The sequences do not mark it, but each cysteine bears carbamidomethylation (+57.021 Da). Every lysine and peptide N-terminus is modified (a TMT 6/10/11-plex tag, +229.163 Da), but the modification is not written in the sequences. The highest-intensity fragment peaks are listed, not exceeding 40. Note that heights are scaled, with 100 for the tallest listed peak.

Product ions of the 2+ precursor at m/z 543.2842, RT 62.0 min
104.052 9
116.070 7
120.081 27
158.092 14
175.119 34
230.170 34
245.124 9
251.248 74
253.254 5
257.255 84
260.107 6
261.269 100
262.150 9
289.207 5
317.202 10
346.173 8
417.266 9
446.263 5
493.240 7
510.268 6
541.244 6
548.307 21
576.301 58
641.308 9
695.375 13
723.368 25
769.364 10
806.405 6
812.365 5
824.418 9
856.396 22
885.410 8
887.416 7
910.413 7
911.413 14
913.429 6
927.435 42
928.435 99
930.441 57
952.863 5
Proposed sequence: SQMFTSR
Chance of being right: 0.99
Mods: only the fixed ones | Formula: C43[13C]4H77N12[15N]O14S | Precursor error: +0.0 ppm | Explained intensity: 37% | Bonds covered: 6 of 6 | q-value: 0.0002 | From protein: Collagen, type VI, alpha (MGAL_10B022863, A0A8B6H779) | Protein positions: 3190-3196 | Taxon: Mytilus galloprovincialis | Neutral mass: 1084.554 Da | Residues the ladder does not order: none
Annotated peaks:
576.301  b3
175.119  y1
230.170  whole tag
120.081  Imm-F
723.368  b4
548.307  a3
158.092  y1-17
695.375  a4
769.364  y6
317.202  b1
641.308  y5
262.150  y2
104.052  Imm-M
417.266  a2
245.124  y2-17
824.418  b5
346.173  y3-17
493.240  y4-17
510.268  y4
806.405  b5-18
289.207  a1

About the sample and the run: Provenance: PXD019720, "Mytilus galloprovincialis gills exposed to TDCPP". organism=Mytilus galloprovincialis. Sample details: run type: fraction series; material: gills; mixed conditions: control, solvent control (acetone) and TDCPP 10 µg/L at 7 and 28 days; extract: high pH reversed-phase peptide fraction; fraction: fraction 7. The protein sample was treated with trypsin for digestion. MS instrument: LTQ Orbitrap Elite.